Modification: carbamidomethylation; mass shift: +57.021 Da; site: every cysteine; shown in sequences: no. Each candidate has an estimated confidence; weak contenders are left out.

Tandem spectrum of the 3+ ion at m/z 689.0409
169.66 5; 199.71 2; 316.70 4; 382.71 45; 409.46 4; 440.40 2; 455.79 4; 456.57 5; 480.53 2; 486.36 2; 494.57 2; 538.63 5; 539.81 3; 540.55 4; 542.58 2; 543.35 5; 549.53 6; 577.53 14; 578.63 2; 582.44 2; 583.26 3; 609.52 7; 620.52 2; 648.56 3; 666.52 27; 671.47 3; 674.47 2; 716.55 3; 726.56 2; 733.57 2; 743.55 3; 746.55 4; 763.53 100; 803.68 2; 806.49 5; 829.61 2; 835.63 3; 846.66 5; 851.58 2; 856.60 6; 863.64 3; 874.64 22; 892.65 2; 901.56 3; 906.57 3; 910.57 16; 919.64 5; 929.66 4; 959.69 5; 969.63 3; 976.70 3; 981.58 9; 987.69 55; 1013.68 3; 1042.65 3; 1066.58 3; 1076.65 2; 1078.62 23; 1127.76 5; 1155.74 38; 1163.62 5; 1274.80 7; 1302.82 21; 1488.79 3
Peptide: IINVHPSLLPAFPGAEAYR
Match confidence: strong, 90%
Modifications: none
Molecular formula: C97H149N25O25
Monoisotopic mass: 2064.1156 Da
Precursor mass error: -7.1 ppm
Cleavages seen: 12 of 18
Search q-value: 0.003
Stretches of unproven order: I2-V4, S7-L8, A15-E16, A17-R19
Fragment annotation: {"763.53": "y7", "987.69": "b9", "1155.74": "b11", "666.52": "y6", "1078.62": "y10", "874.64": "b8", "1302.82": "b12", "910.57": "y8", "577.53": "b5", "981.58": "y9", "609.52": "y5", "856.60": "b8-H2O", "846.66": "a8", "455.79": "y8 2+", "746.55": "y7-NH3", "409.46": "y3", "743.55": "b7-H2O", "976.70": "y18 2+", "440.40": "b4", "674.47": "b6", "494.57": "b9 2+", "733.57": "a7"}

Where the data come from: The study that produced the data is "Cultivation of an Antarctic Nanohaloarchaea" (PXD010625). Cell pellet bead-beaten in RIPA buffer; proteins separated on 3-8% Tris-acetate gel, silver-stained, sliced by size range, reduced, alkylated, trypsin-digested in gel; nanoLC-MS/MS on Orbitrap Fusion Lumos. Sample details: run type: fraction series; organism: Candidatus Nanohaloarchaeum antarcticus with Halorubrum lacusprofundi (enrichment co-culture); material: cells (whole cell protein extract); extract: SDS-PAGE gel slice, in-gel trypsin digest; fraction: gel slice below 52 kDa. Proteins were subjected to digestion with trypsin. Acquisition instrument: Orbitrap Fusion Lumos. Expect fragment mass errors of up to 0.5 m/z.